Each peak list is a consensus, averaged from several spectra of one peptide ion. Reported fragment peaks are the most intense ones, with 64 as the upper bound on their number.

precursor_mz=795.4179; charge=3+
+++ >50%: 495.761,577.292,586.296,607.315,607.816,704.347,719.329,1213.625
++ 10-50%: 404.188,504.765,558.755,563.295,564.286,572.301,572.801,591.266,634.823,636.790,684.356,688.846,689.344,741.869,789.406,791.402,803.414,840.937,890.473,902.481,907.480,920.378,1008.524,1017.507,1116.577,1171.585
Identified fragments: y5 at 591.27; y6 at 704.35; y7 at 803.41; y8 at 902.48; y9 at 1017.51; y10 at 1116.58; y11 at 1213.63; y11²⁺ at 607.32; y12²⁺ at 688.85; b8 at 907.48; b9 at 1008.52; b9²⁺ at 504.77; b10 at 1171.59; b10²⁺ at 586.30; b11²⁺ at 634.82; b12²⁺ at 684.36; b13²⁺ at 741.87; b14²⁺ at 791.40; b15²⁺ at 840.94; b9-H2O²⁺ at 495.76; b10-H2O²⁺ at 577.29; prec-H2O³⁺ at 789.41; y11²⁺ 13C at 607.82; y12²⁺ 13C at 689.34
Peptide candidates: {"RVC[Carbamidomethyl]HGILATYPVDVVLDDVSR": "90%"}
Calculated monoisotopic mass: 2383.2318 Da | Share of listed intensity explained: 81% | Bond coverage: 9 of 20 | Residues the ladder does not order: R1-A8, D17-R21

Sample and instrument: Material from Zea mays was analysed. Ion dissociation was performed by CID.